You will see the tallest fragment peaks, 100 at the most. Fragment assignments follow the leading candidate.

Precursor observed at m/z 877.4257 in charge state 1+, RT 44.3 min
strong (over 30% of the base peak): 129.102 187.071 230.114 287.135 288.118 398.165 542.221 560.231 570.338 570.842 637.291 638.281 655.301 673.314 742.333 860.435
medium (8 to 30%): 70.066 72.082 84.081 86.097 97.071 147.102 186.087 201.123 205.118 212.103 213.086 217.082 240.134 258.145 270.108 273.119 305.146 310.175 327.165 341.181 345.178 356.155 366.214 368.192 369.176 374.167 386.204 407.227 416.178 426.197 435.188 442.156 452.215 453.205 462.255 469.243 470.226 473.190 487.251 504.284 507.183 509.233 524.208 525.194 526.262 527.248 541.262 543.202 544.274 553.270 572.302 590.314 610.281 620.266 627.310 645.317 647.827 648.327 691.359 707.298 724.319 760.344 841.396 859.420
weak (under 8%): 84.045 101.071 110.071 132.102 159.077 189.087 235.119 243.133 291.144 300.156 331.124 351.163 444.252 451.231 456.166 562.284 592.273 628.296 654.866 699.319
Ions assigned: 205.118 is y2 +SV, 462.255 is y5 +GSL, 590.314 is y6 +Q, 691.359 is y7 +T, 187.071 is b2 +GE, 288.118 is b3 +T, 416.178 is b4 +Q, 560.231 is b6 +GS, 673.314 is b7 +L, 760.344 is b8 +S, 572.302 is y6-H2O, 398.165 is b4-H2O, 456.166 is b5-NH3, 542.221 is b6-H2O, 543.202 is b6-NH3, 655.301 is b7-H2O, 742.333 is b8-H2O, 159.077 is a2, 645.317 is a7, 859.420 is prec-H2O, 240.134 is int(GSL-H2O), 258.145 is int(GSL), 273.119 is int(QGS), 287.135 is int(TQG), 345.178 is int(GSLS), 374.167 is int(TQGS), 386.204 is int(QGSL), 72.082 is imm. V, 84.045 is imm. E-H2O, 86.097 is imm. L/I, 101.071 is imm. Q
Matches:
- GETQGSLSV | firm
Calculated mass: 876.4189 Da; Precursor error: -0.5 ppm; Measured neutral mass: 876.418 Da; Stretches of unproven order: G1-E2, G5-S6

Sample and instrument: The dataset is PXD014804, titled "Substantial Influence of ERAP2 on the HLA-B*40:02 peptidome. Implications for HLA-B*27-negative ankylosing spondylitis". The analysed material came from Homo sapiens. Sample conditions: strain: HMy2.C1R transfected with HLA-B*40:02; material: B lymphoblastoid cells; extract: HLA class I-bound peptides (W6/32 immunoaffinity, acid elution). The samples were not digested with a protease. How were the spectra acquired? On Q Exactive, using HCD.